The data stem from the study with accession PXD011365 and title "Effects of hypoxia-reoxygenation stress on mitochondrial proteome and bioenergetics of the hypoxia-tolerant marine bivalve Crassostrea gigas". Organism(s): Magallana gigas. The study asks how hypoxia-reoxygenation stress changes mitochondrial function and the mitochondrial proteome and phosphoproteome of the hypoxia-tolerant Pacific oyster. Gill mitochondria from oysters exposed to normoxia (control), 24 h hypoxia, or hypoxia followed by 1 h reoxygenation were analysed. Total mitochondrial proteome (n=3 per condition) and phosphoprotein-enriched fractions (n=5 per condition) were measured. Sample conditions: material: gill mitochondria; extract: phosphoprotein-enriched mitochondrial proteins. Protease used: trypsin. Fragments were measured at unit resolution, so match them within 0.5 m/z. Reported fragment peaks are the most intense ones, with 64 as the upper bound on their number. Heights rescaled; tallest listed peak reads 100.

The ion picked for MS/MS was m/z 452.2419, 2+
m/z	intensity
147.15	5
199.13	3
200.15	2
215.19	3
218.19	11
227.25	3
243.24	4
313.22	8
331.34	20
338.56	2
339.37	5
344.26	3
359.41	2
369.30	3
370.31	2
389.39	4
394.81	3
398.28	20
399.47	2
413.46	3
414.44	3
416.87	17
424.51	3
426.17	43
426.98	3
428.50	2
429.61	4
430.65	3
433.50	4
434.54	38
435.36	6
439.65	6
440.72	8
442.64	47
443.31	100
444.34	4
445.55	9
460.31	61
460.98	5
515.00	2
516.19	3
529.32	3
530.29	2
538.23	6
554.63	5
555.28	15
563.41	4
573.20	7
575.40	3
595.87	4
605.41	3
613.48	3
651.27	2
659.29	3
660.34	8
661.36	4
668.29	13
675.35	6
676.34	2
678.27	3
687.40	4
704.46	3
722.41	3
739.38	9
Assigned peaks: 147.15 (y1 +K), 218.19 (y2 +A), 331.34 (y3 +I), 460.31 (y4 +E), 687.40 (y6 +NL), 199.13 (b2-H2O), 426.17 (b4-H2O), 555.28 (b5-H2O), 668.29 (b6-H2O), 739.38 (b7-H2O), 443.31 (precursor-H2O²⁺), 426.98 (b4-H2O 13C)
Hits:
1. ESNLEIAK - almost certain, 99%
Modified residues: none; Formula: C38H66N10O15; Calculated monoisotopic mass: 902.4709 Da; Error: -1.8 ppm; Share of listed intensity explained: 48%; Bonds covered: 5 of 7